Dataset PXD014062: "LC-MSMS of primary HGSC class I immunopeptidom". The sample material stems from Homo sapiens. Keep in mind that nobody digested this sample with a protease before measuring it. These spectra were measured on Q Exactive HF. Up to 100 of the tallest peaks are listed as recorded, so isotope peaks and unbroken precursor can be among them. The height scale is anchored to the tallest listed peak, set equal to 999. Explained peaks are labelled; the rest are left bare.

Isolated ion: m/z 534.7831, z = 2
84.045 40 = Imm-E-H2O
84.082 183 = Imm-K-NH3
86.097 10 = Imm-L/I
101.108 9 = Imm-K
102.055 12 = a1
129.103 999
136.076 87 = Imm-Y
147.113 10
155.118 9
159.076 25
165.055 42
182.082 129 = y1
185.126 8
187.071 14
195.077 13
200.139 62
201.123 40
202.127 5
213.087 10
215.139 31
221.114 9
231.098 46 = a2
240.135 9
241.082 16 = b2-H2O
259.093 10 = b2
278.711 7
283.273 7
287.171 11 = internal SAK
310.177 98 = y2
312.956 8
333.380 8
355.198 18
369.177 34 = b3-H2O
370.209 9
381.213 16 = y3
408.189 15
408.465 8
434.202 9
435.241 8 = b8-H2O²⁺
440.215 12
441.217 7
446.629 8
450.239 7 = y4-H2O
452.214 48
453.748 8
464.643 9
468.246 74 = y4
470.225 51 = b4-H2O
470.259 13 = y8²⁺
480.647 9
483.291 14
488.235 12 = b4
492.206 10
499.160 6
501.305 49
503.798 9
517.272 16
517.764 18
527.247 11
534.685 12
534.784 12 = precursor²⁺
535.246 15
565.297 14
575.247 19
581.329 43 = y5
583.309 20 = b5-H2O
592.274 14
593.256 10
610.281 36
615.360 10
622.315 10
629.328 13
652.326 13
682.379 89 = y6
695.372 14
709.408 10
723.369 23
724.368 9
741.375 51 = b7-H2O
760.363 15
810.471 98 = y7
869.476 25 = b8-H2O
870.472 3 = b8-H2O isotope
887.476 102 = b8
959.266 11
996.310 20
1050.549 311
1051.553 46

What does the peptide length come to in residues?
The peptide has 9 residues.

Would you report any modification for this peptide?
Modifications to report: none.

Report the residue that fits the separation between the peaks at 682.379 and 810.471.
Difference 128.092, in line with lysine (K) (residue mass 128.095).

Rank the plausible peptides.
{"EEKTISAKY": "99%"}

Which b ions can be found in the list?
b2, b4 and b8.

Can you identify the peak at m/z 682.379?
m/z 682.379 is assigned as y6, that is, the last 6 residues (TISAKY), charge 1+.

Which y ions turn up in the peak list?
y1, y2, y3, y4, y5, y6, y7 and y8.